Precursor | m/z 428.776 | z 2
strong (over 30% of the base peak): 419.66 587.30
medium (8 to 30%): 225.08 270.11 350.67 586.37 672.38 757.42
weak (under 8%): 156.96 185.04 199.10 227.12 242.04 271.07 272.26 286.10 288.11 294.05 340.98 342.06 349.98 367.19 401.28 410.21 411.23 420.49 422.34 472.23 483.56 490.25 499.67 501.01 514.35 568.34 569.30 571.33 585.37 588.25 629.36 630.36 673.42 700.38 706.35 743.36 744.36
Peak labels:
- b2+, 156.96
- b3+, 270.11
- y5++, 294.05
- y6++, 350.67
- b4+, 367.19
- precursor-H2O++, 419.66
- y4-H2O+, 472.23
- y5+, 587.30
- y5+ isotope, 588.25
- y6+, 700.38
- b7+, 706.35
- y7+, 757.42
Best hit: VGLPPLEK[Label:2H(4)] (secure)
Mods: a SILAC label on K8
Molecular formula: C40H65[2H]4N9O11
Matched intensity: 68%
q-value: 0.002
Protein: Trifunctional enzyme subunit beta, mitochondrial (HADHB, P55084)
Position in protein: 409-416
Organism: Homo sapiens
Neutral mass: 855.537 Da
Order taken from the database: P5-E7

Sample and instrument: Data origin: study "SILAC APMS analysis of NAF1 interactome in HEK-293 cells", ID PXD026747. The biological material was derived from Homo sapiens. Protease: trypsin. Acquisition instrument: LTQ Orbitrap Elite. Fragments were measured at unit resolution, so match them within 0.5 m/z.